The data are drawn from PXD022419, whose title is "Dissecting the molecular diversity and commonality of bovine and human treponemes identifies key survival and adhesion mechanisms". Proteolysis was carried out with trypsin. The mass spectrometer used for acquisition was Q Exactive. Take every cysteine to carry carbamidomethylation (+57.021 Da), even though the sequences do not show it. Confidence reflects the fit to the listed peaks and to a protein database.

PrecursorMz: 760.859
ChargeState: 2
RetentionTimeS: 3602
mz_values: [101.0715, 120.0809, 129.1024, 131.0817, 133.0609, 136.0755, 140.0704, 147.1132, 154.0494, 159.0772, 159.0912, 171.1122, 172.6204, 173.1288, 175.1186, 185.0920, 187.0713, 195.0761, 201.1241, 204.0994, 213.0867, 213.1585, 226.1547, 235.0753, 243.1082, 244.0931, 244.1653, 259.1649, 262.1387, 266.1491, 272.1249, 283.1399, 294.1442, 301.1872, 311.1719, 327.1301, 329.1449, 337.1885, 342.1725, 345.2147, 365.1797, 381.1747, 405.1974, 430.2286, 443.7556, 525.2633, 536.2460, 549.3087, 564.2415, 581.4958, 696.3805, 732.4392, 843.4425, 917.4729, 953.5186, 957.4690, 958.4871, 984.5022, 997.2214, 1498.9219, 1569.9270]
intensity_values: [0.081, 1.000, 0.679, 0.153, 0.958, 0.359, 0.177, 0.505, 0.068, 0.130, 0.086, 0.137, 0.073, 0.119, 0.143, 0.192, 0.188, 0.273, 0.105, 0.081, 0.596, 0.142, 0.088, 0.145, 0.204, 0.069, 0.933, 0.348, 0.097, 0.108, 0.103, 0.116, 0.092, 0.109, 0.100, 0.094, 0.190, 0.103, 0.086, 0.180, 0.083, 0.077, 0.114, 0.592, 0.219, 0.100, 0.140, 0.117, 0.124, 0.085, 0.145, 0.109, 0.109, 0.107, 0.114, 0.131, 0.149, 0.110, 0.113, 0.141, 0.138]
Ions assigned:
147.1132	y1
244.1653	y2
345.2147	y3
549.3087	y5
696.3805	y6
843.4425	y7
957.4690	y8
564.2415	b5
129.1024	y1-H2O
226.1547	y2-H2O
213.0867	b2-H2O
120.0809	imm. F
Shortlist:
1. ETVSM(+15.99)NFFGFTPK [99%]
Mods: oxidation on M5
Chemical formula: C70H101N15O21S
Cleavages seen: 7 of 12
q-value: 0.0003
From protein: Nucleotidyl transferase domain-containing protein (FUT82_15020, A0A0B7GYW3)
Neutral mass: 1519.703 Da
Order not shown by the fragments: E1-M5, G9-F10